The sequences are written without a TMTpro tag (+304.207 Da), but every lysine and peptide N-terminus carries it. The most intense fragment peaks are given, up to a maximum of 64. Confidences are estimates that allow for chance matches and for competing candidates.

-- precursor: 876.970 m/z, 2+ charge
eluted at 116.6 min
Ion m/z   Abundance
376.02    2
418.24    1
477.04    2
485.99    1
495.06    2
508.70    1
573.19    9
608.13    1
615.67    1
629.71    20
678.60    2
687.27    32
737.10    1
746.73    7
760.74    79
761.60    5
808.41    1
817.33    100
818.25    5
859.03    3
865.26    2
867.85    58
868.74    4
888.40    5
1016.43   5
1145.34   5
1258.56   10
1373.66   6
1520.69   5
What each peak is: 867.85 parent-H2O++, 1258.56 b8+, 1373.66 b9+, 888.40 b5+, 1016.43 b6+, 1520.69 b10+, 1145.34 b7+, 865.26 y7+, 495.06 y4+, 608.13 y5+, 418.24 b1+
Putative peptide: LDNLQQEIDFLT
Certainty: near certain, 99%
Runners-up: n/a
Modifications: only the fixed ones; Formula: C72[13C]7H126N16[15N]2O26; Theoretical neutral mass: 1751.9266 Da; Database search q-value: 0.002; Source protein: Keratin, type II cytoskeletal 1 (KRT1, P04264); Protein positions: 305-316; Species: Homo sapiens; Precursor neutral mass: 1751.925 Da; Cleavage: one end was not made by the enzyme

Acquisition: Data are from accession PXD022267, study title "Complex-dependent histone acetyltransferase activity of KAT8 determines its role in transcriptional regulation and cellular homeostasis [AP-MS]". Sample from Homo sapiens. Recorded for this sample: strain: THP-1; material: cells, anti-FLAG immunoprecipitate; treatment: anti-FLAG pull-down; mixed bait: parental, FLAG-KANSL2, FLAG-KANSL3, FLAG-KAT8. Proteolytic enzyme: trypsin. The instrument was Orbitrap Fusion Lumos, and the fragmentation method was CID. MS2 resolution: low (0.5 m/z tolerance).